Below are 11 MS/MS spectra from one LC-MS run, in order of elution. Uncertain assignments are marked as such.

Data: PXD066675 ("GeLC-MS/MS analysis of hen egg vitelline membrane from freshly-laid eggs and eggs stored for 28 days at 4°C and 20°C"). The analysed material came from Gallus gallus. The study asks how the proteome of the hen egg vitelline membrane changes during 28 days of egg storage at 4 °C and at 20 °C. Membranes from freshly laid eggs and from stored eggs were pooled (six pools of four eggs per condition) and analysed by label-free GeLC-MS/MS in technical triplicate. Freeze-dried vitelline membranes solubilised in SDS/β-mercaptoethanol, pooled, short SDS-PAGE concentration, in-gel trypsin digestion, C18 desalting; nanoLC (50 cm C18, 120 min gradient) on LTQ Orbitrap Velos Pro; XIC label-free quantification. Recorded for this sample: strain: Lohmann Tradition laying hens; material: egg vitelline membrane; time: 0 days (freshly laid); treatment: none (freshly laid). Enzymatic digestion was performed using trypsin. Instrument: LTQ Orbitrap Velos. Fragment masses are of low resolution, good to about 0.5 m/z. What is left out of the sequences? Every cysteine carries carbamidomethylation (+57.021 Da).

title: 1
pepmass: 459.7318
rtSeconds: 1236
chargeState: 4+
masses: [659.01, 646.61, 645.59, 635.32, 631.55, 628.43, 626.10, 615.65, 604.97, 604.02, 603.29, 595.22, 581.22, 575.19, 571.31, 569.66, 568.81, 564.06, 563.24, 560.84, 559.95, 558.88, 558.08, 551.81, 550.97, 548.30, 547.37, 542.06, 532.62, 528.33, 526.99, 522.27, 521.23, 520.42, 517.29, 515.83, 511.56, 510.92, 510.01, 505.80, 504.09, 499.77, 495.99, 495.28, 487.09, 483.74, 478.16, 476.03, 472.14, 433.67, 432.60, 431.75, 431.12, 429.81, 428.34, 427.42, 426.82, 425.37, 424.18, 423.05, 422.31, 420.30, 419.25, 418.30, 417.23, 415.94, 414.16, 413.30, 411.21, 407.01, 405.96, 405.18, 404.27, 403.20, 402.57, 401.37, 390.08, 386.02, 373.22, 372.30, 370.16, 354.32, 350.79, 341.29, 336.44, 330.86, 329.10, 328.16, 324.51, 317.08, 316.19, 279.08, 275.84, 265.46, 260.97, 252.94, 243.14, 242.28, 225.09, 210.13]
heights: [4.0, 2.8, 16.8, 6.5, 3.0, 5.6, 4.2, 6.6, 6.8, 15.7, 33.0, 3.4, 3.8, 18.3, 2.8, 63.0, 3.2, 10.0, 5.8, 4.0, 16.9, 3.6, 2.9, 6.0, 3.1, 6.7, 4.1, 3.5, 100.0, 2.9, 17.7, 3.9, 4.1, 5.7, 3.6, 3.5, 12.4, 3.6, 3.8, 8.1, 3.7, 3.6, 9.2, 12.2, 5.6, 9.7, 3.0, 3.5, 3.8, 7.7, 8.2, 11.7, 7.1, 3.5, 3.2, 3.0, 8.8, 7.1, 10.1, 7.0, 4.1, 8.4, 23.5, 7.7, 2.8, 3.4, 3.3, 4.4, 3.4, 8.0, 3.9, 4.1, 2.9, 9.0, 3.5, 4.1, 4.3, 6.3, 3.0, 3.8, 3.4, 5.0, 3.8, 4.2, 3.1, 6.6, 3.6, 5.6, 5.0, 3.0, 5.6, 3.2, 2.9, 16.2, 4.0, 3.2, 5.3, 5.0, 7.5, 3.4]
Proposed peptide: IQM(ox)NQSEGKEKQPFR
Estimated confidence: 99%
Alternative assignments: none found
Peak assignments: {"419.25": "y3", "420.30": "y3 isotope", "424.18": "b7^2+", "495.28": "y8^2+", "505.80": "b13^3+", "532.62": "y13^3+", "559.95": "y9^2+", "575.19": "y14^3+", "603.29": "y10^2+", "645.59": "b11^2+"}

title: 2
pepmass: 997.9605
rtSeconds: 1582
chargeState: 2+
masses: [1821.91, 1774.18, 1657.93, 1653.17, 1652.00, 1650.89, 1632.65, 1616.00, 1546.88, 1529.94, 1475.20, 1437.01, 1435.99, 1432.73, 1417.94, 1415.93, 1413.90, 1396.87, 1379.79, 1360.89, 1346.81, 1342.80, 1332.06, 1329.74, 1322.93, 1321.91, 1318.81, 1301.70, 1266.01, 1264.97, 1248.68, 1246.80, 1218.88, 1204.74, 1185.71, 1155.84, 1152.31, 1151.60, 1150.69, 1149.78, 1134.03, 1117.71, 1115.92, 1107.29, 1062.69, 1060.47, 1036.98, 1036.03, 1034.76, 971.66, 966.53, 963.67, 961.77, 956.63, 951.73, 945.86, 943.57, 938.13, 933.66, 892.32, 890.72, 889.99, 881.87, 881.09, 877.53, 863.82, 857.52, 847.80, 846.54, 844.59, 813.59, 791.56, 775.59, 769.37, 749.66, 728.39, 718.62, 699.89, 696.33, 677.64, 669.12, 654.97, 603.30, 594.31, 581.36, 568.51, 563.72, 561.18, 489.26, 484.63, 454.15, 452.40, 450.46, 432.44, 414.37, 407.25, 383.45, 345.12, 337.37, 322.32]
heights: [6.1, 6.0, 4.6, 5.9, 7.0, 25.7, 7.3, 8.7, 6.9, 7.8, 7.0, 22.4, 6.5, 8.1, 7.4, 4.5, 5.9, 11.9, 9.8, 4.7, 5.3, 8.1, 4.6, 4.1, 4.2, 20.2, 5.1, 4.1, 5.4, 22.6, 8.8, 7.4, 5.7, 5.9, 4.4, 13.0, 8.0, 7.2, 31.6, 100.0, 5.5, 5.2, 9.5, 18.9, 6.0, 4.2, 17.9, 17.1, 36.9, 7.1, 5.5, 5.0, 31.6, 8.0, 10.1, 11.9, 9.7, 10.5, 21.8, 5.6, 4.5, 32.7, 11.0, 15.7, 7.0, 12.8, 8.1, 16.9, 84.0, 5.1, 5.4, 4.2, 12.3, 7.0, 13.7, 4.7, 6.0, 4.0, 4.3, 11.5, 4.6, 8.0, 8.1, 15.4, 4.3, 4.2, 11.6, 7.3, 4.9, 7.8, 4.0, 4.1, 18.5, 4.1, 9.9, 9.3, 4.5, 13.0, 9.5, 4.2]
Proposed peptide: SEKSQGGGDDTAANNIQFR
Estimated confidence: 99%
Alternative assignments: none found
Peak assignments: {"322.32": "y2", "414.37": "b4-H2O", "450.46": "y3", "563.72": "y4", "677.64": "y5", "718.62": "y14^2+", "791.56": "y6", "844.59": "y7-H2O", "846.54": "b9", "881.09": "y17-H2O^2+", "889.99": "y17^2+", "933.66": "y8", "943.57": "b10-H2O", "945.86": "y18-H2O^2+", "961.77": "b10", "1034.76": "y9", "1062.69": "b11", "1149.78": "y10", "1150.69": "y10 isotope", "1204.74": "b13", "1246.80": "y11-H2O", "1264.97": "y11", "1266.01": "y11 isotope", "1301.70": "b14-NH3", "1318.81": "b14", "1321.91": "y12", "1322.93": "y12 isotope", "1360.89": "y13-H2O", "1432.73": "b15", "1435.99": "y14", "1546.88": "y15-NH3", "1650.89": "y16", "1652.00": "y16 isotope"}

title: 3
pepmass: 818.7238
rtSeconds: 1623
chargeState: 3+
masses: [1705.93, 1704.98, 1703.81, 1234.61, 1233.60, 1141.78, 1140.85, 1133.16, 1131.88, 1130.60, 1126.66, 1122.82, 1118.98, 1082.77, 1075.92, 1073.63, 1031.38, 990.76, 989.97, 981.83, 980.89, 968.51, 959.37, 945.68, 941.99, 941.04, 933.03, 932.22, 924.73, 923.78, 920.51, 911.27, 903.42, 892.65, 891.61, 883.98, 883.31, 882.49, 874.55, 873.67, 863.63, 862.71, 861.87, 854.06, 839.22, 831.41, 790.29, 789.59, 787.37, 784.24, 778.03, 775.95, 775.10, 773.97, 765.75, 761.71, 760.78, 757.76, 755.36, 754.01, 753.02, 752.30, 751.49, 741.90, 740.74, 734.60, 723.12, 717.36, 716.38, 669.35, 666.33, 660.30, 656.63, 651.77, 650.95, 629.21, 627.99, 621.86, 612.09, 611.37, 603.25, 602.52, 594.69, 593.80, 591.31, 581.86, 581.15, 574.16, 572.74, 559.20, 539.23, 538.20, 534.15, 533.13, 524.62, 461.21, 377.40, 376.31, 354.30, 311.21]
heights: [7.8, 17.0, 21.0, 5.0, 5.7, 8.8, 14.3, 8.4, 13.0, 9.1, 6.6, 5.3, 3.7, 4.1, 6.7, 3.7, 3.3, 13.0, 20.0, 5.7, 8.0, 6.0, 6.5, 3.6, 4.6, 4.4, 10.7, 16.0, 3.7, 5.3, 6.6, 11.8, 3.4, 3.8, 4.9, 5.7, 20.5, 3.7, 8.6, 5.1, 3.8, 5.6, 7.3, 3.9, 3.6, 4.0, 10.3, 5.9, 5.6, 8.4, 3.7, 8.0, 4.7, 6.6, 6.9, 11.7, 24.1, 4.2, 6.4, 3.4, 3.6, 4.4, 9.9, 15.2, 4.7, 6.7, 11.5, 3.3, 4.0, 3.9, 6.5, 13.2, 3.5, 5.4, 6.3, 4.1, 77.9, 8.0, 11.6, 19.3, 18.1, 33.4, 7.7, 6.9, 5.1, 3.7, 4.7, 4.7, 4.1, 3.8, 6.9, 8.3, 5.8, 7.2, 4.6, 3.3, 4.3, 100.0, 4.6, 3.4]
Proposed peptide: SSGGGLDVSQTEDRQADGRYTVR
Estimated confidence: 90%
Alternative assignments: none found
Peak assignments: {"376.31": "y6^2+", "538.20": "y4", "574.16": "b7", "611.37": "y10^2+", "627.99": "y16^3+", "723.12": "y19^3+", "741.90": "y20^3+", "751.49": "y6", "752.30": "y6 isotope", "760.78": "y21^3+ or b22^3+", "784.24": "y13^2+", "891.61": "y15^2+", "920.51": "y8-NH3", "932.22": "y16-H2O^2+", "941.04": "y16^2+", "989.97": "y17-NH3^2+ or y17-H2O^2+", "1140.85": "y21^2+ or b22^2+", "1233.60": "b13", "1234.61": "b13 isotope", "1703.81": "b17", "1704.98": "b17 isotope"}

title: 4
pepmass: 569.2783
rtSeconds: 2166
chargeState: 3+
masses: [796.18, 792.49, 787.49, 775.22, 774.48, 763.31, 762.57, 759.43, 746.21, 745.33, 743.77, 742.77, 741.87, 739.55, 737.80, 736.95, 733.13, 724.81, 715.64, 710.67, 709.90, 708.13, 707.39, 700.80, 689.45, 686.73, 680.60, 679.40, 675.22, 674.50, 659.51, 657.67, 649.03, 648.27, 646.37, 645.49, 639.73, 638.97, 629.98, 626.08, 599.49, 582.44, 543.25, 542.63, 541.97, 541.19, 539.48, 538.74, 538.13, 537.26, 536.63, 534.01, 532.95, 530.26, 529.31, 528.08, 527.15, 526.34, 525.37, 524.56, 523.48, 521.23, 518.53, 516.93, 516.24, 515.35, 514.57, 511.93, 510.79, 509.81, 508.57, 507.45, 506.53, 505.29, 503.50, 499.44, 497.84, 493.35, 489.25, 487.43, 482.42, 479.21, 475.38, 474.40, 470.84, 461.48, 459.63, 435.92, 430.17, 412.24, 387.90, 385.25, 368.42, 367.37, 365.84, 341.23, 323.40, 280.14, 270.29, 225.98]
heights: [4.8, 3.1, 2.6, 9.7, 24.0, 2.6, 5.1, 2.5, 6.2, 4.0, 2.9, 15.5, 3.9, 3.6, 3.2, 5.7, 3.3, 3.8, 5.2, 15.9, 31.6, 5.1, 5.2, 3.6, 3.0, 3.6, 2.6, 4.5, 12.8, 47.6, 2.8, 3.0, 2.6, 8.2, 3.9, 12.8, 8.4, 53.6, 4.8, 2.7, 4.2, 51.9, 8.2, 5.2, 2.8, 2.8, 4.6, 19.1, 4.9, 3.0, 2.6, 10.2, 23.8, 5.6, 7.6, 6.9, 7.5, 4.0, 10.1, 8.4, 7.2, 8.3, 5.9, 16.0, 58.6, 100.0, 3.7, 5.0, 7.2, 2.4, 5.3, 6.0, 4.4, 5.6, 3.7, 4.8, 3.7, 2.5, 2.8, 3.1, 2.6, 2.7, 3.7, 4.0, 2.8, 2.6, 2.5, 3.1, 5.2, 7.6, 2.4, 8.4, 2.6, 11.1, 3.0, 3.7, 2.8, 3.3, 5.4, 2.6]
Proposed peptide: GTEAALSECTAKPWGK
Estimated confidence: 99%
Alternative assignments: none found
Peak assignments: {"430.17": "b5", "516.93": "y14^3+", "525.37": "b6-H2O", "526.34": "b6-H2O isotope", "538.74": "y9^2+", "543.25": "b6", "582.44": "y10^2+", "638.97": "y11^2+", "674.50": "y12^2+", "709.90": "y13^2+", "742.77": "b14-H2O^2+", "759.43": "b8", "774.48": "y14^2+", "787.49": "y7"}

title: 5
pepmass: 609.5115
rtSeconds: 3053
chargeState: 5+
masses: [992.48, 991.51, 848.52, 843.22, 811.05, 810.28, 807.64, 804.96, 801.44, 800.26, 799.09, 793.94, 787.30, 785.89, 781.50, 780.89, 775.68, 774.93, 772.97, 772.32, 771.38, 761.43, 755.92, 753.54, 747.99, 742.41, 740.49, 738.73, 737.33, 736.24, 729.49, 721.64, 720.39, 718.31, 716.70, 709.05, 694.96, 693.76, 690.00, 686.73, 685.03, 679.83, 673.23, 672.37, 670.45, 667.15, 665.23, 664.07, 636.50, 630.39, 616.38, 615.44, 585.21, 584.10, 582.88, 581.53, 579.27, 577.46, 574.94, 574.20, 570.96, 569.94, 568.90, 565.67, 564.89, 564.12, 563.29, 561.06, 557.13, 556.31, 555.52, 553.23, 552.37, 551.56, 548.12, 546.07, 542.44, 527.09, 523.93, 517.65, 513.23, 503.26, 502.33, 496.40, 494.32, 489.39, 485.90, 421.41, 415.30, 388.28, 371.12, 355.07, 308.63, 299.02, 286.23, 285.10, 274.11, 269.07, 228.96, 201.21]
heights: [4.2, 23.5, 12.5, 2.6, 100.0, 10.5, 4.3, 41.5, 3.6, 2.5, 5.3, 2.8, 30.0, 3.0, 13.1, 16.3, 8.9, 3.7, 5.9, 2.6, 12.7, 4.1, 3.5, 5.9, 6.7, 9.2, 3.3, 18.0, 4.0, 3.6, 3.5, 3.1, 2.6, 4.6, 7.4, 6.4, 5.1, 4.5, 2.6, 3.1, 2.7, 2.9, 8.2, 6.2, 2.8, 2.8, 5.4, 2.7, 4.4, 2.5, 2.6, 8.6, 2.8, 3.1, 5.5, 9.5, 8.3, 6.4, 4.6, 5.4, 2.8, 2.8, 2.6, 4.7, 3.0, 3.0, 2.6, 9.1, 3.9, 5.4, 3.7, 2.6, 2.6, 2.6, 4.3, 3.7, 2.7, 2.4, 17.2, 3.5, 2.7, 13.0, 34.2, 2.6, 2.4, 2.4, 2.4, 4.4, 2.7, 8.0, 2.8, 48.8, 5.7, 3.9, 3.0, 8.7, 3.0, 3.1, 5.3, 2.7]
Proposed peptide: unassigned

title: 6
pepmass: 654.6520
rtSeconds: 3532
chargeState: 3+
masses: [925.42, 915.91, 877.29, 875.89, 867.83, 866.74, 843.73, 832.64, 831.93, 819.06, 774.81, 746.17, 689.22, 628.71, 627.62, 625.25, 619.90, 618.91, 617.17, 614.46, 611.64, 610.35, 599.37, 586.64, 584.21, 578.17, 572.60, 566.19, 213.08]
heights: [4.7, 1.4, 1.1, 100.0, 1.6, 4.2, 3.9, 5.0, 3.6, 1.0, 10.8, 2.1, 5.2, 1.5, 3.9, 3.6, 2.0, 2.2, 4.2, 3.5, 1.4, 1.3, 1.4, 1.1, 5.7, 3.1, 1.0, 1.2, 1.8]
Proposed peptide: IVSDGNGM(ox)NAWVAWRNR
Estimated confidence: 90%
Alternative assignments: none found
Peak assignments: {"584.21": "y15^3+", "614.46": "y4-NH3", "617.17": "y16^3+", "625.25": "b7-H2O", "689.22": "y11^2+", "746.17": "y12^2+", "774.81": "y13^2+", "831.93": "y14^2+", "875.89": "y15^2+", "925.42": "y16^2+"}

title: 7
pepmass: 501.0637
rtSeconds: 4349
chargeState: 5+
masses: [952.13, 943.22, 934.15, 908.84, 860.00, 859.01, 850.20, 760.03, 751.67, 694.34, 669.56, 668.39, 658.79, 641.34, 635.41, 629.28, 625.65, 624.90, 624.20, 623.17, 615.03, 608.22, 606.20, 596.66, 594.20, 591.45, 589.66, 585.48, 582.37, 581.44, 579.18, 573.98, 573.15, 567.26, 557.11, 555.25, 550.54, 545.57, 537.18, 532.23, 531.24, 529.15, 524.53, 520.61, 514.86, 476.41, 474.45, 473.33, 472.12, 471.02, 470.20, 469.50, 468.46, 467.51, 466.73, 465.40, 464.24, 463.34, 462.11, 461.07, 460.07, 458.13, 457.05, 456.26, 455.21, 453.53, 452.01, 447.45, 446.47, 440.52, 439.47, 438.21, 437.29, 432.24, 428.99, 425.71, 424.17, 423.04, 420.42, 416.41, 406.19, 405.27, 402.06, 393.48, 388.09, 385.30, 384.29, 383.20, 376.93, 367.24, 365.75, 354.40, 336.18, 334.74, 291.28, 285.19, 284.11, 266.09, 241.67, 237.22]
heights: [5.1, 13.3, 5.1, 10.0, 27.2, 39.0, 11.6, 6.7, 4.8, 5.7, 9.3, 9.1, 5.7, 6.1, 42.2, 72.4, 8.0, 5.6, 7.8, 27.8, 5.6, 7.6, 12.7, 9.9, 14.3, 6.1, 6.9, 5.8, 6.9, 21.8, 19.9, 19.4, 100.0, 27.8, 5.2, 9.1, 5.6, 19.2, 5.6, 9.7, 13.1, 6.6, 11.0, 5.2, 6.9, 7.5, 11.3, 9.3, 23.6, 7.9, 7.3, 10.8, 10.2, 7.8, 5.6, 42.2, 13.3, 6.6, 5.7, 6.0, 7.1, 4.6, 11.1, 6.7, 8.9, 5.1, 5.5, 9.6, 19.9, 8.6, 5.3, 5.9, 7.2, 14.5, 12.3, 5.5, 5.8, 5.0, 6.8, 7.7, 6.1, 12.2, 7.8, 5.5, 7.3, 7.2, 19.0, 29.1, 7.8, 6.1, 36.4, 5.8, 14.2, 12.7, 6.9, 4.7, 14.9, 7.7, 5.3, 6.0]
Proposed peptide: EGVHLPHLSHFTYTDVSVVVHK
Estimated confidence: 98%
Alternative assignments: none found
Peak assignments: {"284.11": "y2", "334.74": "y6^2+", "383.20": "y3", "423.04": "b4", "464.24": "y4-H2O", "579.18": "b15^3+", "581.44": "y5", "582.37": "y5 isotope", "668.39": "y6", "859.01": "b15-H2O^2+"}

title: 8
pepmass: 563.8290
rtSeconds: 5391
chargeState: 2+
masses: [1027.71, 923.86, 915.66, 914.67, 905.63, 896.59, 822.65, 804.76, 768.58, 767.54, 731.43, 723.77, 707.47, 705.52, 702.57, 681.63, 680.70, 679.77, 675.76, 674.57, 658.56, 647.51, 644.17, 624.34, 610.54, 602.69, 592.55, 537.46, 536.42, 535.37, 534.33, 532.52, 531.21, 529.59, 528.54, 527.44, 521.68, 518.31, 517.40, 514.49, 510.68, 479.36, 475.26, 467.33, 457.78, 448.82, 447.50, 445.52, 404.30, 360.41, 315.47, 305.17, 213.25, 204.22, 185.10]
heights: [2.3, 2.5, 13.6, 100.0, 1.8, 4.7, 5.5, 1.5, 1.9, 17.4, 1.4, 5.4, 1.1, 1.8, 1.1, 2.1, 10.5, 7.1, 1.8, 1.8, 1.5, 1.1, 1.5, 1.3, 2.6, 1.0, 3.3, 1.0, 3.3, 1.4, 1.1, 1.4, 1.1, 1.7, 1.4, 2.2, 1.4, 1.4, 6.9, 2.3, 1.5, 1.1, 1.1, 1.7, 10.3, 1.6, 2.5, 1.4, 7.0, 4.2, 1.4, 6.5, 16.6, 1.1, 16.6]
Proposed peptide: VIFSYLVTGK
Estimated confidence: 99%
Alternative assignments: none found
Peak assignments: {"185.10": "a2", "213.25": "b2", "305.17": "y3", "360.41": "b3", "404.30": "y4", "447.50": "b4", "457.78": "y8^2+", "514.49": "y9^2+", "517.40": "y5", "518.31": "y5 isotope", "592.55": "b5-H2O", "610.54": "b5", "680.70": "y6", "681.63": "y6 isotope", "723.77": "b6", "767.54": "y7", "768.58": "y7 isotope", "822.65": "b7", "896.59": "y8-H2O", "914.67": "y8", "915.66": "y8 isotope", "923.86": "b8", "1027.71": "y9"}

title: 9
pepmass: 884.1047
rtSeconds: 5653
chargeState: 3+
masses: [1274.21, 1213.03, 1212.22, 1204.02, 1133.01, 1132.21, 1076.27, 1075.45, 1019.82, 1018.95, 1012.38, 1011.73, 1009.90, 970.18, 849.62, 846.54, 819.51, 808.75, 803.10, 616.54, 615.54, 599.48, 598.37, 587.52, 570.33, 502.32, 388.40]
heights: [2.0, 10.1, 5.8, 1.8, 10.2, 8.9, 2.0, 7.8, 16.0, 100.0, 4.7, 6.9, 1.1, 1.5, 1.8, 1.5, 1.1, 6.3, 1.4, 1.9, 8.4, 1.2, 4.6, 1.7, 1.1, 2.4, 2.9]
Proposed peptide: no confident match

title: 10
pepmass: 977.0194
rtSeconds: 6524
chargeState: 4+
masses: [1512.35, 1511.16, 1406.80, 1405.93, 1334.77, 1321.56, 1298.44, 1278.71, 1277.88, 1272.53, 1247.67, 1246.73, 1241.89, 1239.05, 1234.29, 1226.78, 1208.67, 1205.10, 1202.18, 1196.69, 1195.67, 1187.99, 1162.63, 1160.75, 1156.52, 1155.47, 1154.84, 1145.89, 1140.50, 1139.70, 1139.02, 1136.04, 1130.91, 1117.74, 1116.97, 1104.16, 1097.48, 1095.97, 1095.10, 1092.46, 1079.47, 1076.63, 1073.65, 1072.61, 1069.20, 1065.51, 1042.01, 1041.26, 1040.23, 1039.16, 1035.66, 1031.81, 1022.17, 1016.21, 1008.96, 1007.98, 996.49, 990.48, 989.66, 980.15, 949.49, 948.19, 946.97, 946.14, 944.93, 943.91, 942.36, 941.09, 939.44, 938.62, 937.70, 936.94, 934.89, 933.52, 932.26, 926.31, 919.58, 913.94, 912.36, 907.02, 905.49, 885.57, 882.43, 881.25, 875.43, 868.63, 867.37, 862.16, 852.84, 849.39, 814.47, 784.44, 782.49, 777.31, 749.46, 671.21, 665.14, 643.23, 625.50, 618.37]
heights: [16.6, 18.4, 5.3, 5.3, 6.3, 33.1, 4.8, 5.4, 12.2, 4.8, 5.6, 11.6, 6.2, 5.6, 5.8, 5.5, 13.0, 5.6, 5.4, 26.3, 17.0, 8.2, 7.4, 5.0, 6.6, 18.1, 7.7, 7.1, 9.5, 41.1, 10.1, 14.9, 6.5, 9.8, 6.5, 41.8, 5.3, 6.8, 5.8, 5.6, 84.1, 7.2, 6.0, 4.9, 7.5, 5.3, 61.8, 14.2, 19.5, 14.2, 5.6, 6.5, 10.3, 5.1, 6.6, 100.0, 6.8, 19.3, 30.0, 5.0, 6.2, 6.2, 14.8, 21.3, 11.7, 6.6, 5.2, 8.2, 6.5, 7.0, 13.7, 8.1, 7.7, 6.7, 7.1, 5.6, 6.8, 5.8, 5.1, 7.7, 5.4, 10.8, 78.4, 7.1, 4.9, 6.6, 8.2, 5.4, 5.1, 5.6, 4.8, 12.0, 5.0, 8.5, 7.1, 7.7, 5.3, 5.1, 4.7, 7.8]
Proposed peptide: APDCGGILTPLGLSYLAEVSKPHAEVVLRQDLMAQR
Estimated confidence: 99%
Alternative assignments: none found
Peak assignments: {"618.37": "y5", "671.21": "b7", "784.44": "b8", "867.37": "b9-H2O", "882.43": "y15^2+", "885.57": "b9", "937.70": "y25^3+", "946.14": "y16^2+", "989.66": "y17^2+", "1007.98": "b20^2+", "1039.16": "y18^2+", "1139.02": "y20^2+", "1195.67": "y21^2+", "1511.16": "y27^2+"}

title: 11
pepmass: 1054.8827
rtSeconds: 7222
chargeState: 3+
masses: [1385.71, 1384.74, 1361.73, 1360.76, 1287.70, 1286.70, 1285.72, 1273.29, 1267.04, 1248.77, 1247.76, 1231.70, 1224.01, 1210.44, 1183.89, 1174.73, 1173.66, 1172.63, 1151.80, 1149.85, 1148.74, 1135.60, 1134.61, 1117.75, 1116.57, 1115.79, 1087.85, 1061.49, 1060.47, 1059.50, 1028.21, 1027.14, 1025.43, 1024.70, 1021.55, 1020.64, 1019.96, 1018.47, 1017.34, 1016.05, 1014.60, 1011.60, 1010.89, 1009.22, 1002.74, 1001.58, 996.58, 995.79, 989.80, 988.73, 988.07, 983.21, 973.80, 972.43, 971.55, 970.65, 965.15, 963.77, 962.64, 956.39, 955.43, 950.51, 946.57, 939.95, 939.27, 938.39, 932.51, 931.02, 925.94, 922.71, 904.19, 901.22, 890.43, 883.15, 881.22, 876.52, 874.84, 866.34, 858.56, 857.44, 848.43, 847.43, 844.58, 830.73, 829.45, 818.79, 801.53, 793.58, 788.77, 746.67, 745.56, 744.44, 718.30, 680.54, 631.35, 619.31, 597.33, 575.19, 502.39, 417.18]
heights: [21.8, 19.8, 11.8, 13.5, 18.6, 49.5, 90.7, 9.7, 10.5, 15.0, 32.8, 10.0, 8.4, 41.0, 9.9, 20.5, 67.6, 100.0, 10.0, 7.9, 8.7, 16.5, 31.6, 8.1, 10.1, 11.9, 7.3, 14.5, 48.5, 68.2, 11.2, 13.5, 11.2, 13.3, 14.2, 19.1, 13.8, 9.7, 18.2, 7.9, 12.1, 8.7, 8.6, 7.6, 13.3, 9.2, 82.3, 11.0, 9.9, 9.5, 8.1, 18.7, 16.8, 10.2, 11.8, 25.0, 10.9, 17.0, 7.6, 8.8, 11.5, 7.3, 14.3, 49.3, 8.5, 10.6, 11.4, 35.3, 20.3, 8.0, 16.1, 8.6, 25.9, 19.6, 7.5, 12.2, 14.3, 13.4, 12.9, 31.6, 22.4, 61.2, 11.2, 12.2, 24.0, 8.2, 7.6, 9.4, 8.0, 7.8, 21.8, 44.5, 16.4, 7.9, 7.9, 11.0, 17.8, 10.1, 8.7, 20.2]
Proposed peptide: M(ox)KILELPFASGDLSM(ox)LVLLPDEVSDLER
Estimated confidence: 99%
Alternative assignments: none found
Peak assignments: {"417.18": "y3", "502.39": "b4", "619.31": "y5", "631.35": "b5", "718.30": "y6", "744.44": "b6", "745.56": "b6 isotope", "829.45": "y7-H2O", "847.43": "y7", "848.43": "y7 isotope", "890.43": "b16^2+", "939.95": "b17^2+", "962.64": "y8", "1009.22": "y18^2+", "1059.50": "y9", "1060.47": "y9 isotope", "1172.63": "y10", "1173.66": "y10 isotope", "1210.44": "y22^2+", "1285.72": "y11", "1286.70": "y11 isotope", "1384.74": "y12"}